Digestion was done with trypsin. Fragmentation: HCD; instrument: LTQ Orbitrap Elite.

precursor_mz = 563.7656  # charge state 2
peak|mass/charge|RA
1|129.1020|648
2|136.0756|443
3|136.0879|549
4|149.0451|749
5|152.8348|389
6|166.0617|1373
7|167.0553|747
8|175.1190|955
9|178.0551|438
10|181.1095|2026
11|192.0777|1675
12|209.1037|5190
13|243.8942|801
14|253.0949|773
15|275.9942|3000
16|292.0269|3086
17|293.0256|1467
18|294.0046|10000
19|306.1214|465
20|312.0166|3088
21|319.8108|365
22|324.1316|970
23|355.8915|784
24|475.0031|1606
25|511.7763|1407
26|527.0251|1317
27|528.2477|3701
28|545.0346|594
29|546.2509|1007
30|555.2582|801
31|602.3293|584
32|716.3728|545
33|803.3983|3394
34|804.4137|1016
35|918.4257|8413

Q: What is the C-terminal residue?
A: The residue is arginine (R).

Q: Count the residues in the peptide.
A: 10 residues in total.

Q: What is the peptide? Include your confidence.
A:
1) AHDSNAENLR: secure

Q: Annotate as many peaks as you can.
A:
* 175.1190 = y1
* 181.1095 = a2
* 209.1037 = b2
* 253.0949 = internal-HD
* 306.1214 = b3-H2O
* 324.1316 = b3
* 528.2477 = y9 2+
* 555.2582 = parent-NH3 2+
* 602.3293 = y5
* 716.3728 = y6
* 803.3983 = y7
* 918.4257 = y8

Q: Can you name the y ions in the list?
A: y1, y5, y6, y7, y8 and y9.

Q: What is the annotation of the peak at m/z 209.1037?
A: Peak at m/z 209.1037, assigned b2: the first 2 residues (AH), charge 1+.